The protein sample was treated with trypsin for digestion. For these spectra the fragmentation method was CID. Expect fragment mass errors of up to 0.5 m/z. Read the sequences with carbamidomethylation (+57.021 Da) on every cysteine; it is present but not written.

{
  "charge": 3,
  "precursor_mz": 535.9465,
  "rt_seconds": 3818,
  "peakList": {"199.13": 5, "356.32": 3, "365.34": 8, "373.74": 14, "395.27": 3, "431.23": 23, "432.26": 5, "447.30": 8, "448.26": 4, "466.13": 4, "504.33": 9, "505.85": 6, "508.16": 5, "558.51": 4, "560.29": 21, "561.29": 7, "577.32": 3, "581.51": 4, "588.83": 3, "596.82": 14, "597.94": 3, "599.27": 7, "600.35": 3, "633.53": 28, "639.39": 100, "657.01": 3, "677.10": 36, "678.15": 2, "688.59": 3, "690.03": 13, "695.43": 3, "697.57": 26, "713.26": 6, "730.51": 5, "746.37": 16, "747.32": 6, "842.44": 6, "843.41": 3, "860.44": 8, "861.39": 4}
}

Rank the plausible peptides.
{"VLSIGEGGFWEGQVK": 0.99}

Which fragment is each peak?
431.23: y4+, 560.29: y5+, 746.37: y6+, 373.74: y6++, 447.30: y7++, 504.33: y9++, 697.57: y13++, 599.27: b6+, 713.26: b8+, 860.44: b9+, 730.51: b14++, 395.27: b4-H2O+, 842.44: b9-H2O+, 432.26: y4+ 13C, 561.29: y5+ 13C, 600.35: b6+ 13C, 747.32: y6+ 13C, 843.41: b9-H2O+ 13C, 861.39: b9+ 13C

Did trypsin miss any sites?
The peptide contains none.

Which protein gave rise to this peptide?
SH3 and multiple ankyrin repeat domains protein 1 (Shank1, D3YZU1, Mus musculus), residues 583 to 597 (other genes whose proteins hold it: 1).

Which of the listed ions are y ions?
y4, y5, y6, y7, y9 and y13.

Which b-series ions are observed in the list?
b6, b8, b9 and b14.